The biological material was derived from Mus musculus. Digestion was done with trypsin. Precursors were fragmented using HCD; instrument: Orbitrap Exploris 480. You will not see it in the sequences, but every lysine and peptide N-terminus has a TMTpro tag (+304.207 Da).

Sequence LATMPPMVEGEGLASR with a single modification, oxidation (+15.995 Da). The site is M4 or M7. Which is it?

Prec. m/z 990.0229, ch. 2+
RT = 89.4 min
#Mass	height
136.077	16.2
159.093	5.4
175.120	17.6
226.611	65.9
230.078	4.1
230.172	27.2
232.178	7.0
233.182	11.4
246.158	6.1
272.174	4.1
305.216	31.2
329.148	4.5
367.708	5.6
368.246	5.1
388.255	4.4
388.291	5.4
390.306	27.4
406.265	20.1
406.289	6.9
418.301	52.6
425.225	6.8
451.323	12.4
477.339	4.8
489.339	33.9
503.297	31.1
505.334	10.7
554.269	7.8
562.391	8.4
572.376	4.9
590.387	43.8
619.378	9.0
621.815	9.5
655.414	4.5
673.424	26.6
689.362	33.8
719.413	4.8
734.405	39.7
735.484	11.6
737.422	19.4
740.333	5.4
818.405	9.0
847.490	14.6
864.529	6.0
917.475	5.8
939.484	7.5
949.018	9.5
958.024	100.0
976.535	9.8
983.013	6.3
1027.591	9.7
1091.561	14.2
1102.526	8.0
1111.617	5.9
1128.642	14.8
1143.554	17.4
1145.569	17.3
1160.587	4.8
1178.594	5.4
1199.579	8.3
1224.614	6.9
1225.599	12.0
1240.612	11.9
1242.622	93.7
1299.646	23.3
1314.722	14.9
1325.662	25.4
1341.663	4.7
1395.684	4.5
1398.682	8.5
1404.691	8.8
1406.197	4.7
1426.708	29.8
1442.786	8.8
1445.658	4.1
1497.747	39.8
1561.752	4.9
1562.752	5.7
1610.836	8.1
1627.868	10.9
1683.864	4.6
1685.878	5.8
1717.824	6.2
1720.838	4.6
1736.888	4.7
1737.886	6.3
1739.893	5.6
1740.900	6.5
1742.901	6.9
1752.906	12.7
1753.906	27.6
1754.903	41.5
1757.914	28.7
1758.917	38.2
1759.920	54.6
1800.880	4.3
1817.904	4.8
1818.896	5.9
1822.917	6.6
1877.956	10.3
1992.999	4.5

The modified residue is M4: LATM[Oxidation]PPMVEGEGLASR. Judged by b4 at 737.422, y11 at 1145.569 and y12 at 1242.622, the fit is to M4 and not to M7.

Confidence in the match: very high
Assigned peaks: y1 175.120, whole tag 305.216, a1 390.306, b1 418.301, int(PPMV) 425.225, b2 489.339, y5 503.297, int(PPMVE) 554.269, a3 562.391, b3-H2O 572.376, b3 590.387, y12++ 621.815, b4-CH4SO 673.424, y7 689.362, b4-H2O 719.413, b4 737.422, y8 818.405, y9 917.475, parent-CH4SO++ 958.024, y11 1145.569, y12-H2O 1224.614, y12-NH3 1225.599, y12 1242.622, y13-CH4SO 1325.662, y14-CH4SO 1426.708, y15-CH4SO 1497.747, y15 1561.752, y15 isotope 1562.752